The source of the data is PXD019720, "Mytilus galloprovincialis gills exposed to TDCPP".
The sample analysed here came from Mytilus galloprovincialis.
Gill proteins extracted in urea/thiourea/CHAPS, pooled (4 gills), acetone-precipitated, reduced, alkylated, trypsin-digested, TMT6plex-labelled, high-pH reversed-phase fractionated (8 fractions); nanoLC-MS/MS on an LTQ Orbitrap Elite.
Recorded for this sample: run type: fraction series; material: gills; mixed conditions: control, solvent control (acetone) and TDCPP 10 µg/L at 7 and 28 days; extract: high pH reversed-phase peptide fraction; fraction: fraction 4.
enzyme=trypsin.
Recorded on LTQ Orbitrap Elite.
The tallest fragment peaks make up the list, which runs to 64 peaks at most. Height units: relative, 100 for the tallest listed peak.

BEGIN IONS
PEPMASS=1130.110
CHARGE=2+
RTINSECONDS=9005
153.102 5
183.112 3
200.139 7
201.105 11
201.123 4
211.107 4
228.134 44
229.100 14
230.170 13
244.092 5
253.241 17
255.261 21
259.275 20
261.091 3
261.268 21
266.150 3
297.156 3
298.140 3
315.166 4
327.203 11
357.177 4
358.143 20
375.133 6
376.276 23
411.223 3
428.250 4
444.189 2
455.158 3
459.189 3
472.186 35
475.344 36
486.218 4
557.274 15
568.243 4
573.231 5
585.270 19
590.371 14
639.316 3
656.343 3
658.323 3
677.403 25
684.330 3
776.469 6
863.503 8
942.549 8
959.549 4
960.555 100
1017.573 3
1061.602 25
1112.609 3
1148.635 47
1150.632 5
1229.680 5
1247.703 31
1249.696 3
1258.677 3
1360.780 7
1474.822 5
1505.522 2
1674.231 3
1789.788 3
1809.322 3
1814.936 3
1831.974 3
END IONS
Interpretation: INVTPMENIVSTPSVSDVK(tmt)
Assignment confidence: 99%
Mods: a TMT 6/10/11-plex tag on K19
Elemental formula: C95[13C]4H168N23[15N]O33S
Calculated monoisotopic mass: 2258.2031 Da
Intensity explained: 78%
Bond coverage: 16 of 18
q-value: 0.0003
Neutral mass: 2258.205 Da
Explained peaks:
m/z 183.112: VT-H2O internal
m/z 200.139: a2
m/z 201.105: PM-CO internal
m/z 201.123: VT internal
m/z 211.107: b2-NH3
m/z 228.134: b2
m/z 229.100: PM internal
m/z 230.170: intact tag
m/z 244.092: EN internal
m/z 261.091: ME internal
m/z 297.156: NVT-H2O internal
m/z 315.166: NVT internal
m/z 327.203: b3
m/z 357.177: ENI internal
m/z 358.143: PME internal
m/z 375.133: MEN internal
m/z 376.276: y1
m/z 411.223: b4-NH3
m/z 428.250: b4
m/z 459.189: TPME internal
m/z 472.186: PMEN internal
m/z 475.344: y2
m/z 486.218: PSVSD internal
m/z 585.270: PMENI internal
m/z 590.371: y3
m/z 639.316: b6-NH3
m/z 656.343: b6
m/z 677.403: y4
m/z 776.469: y5
m/z 863.503: y6
m/z 942.549: y7-H2O
m/z 960.555: y7
m/z 1061.602: y8
m/z 1148.635: y9
m/z 1247.703: y10
m/z 1360.780: y11
m/z 1474.822: y12
m/z 1814.936: y15-NH3
m/z 1831.974: y15